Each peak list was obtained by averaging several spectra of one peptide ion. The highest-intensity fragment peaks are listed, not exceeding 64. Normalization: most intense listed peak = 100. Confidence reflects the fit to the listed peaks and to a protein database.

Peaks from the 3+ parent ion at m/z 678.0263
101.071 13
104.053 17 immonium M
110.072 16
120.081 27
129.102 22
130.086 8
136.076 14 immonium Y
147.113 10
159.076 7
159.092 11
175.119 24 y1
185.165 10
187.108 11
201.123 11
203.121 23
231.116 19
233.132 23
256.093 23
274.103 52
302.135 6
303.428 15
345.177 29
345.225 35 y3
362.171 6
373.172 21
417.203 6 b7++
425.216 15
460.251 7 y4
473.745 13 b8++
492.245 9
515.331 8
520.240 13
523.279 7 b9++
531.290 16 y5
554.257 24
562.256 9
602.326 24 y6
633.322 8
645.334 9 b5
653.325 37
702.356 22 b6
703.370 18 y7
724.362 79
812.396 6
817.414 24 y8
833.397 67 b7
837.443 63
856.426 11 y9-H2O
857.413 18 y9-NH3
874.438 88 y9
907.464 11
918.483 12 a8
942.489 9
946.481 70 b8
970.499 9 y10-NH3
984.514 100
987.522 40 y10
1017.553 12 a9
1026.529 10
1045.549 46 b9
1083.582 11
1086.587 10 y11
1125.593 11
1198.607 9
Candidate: RYLPDGMLVLGNTAADGIR
Probability correct: 99%
Close rivals: none in contention
Mods: none
Share of listed intensity explained: 44%

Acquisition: The sample was sourced from Escherichia coli. Fragmentation: HCD.